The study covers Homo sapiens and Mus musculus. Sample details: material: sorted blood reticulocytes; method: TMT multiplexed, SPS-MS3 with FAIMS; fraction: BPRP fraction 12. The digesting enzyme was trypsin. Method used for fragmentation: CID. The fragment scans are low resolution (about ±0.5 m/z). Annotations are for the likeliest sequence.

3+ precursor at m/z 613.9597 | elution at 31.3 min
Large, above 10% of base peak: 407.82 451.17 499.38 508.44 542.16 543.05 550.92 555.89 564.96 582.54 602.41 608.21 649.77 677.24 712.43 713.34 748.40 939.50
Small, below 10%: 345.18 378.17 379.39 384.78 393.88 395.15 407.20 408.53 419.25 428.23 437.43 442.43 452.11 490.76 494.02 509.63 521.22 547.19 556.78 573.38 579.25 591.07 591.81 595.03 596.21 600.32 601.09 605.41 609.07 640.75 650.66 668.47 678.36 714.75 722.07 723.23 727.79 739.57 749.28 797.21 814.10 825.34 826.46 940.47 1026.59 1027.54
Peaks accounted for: {"395.15": "y3 +YGR", "542.16": "y4 +F", "712.43": "y6 +VA", "825.34": "y7 +L", "939.50": "y8 +N", "1026.59": "y9 +S", "582.54": "y10(2+) +H", "668.47": "y12(2+) +GD", "748.40": "y13(2+) +C(cam)", "345.18": "b1 +(tmt)-D", "677.24": "b4 +C(cam)GD", "407.82": "b5(2+) +H", "451.17": "b6(2+) +S", "508.44": "b7(2+) +N", "564.96": "b8(2+) +L", "649.77": "b10(2+) +VA", "378.17": "y3-17", "555.89": "b8-18(2+)", "499.38": "b7-18(2+) or y13(3+)", "608.21": "precursor-18(3+)", "678.36": "b4 isotope", "713.34": "y6 isotope", "940.47": "y8 isotope"}
Best hit: (tmt)-DC(cam)GDHSNLVAFYGR (firm)
Elemental formula: C76[13C]4H119N22[15N]O25S
Theoretical neutral mass: 1838.8573 Da
Precursor error: -0.0 ppm
Intensity explained: 67%
Bonds covered: 9 of 13
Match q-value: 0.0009
Source protein: 2-5A-dependent ribonuclease (Rnasel, Q05921)
Species: Mus musculus
Order not shown by the fragments: G3-D4, V9-A10, Y12-R14